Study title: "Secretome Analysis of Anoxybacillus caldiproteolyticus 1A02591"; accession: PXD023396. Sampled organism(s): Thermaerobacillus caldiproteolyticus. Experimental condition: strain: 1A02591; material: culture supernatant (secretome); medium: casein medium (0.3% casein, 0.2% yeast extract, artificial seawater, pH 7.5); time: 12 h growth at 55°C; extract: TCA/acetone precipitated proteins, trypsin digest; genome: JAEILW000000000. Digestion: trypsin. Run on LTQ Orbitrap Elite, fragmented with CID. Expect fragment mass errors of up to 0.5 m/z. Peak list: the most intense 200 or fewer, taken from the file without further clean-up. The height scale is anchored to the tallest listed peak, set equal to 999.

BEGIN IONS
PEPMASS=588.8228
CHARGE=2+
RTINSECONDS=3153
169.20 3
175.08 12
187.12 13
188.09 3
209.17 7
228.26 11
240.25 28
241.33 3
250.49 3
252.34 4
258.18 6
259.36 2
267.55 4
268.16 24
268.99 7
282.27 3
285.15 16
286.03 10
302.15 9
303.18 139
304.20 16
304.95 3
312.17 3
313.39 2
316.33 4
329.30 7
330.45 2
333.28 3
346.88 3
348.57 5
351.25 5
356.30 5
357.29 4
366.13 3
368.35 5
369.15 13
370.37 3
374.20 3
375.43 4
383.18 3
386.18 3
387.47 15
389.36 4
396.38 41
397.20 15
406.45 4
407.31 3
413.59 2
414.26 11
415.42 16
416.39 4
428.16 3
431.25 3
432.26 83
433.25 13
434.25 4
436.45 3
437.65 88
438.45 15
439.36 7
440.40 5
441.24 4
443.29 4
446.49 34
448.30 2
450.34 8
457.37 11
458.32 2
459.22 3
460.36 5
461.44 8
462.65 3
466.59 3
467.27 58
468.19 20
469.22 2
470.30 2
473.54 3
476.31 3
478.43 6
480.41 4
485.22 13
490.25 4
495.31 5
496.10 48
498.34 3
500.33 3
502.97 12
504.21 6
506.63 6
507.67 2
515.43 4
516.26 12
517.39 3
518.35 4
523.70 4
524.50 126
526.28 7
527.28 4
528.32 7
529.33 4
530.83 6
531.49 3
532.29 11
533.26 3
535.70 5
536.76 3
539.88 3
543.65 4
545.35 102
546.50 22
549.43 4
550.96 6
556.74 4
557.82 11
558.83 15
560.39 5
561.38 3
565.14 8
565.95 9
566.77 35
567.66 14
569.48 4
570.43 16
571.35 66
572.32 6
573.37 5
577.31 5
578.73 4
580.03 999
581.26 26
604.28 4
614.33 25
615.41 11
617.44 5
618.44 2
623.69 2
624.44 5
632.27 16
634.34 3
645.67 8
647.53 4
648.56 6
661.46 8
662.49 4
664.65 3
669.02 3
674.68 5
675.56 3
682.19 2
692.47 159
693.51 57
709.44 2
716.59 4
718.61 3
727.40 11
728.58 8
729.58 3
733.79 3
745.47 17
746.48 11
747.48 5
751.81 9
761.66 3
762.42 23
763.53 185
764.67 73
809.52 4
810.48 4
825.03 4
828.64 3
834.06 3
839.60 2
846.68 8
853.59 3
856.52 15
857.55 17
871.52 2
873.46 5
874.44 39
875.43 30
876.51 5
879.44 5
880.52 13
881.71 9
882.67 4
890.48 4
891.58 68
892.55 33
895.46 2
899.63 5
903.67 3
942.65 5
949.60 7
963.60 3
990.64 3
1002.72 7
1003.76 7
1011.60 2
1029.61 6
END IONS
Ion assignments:
- b3-H2O, 268.16
- y2, 303.18
- y3, 432.26
- y3 isotope, 433.25
- y7++, 446.49
- b5-H2O, 467.27
- y9++, 524.50
- y4, 545.35
- y4 isotope, 546.50
- precursor-H2O++, 580.03
- b6-H2O, 614.33
- b6-H2O isotope, 615.41
- y5, 692.47
- y5 isotope, 693.51
- y6, 763.53
- y6 isotope, 764.67
- y7, 891.58
- y7 isotope, 892.55
Likeliest peptide: EGVQAFIEKR (confidence 0.99)
Intensity explained: 61%
Bond coverage: 7 of 9
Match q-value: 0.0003
Protein's organism: Thermaerobacillus caldiproteolyticus
Measured neutral mass: 1175.631 Da
Stretches of unproven order: G2-V3, K9-R10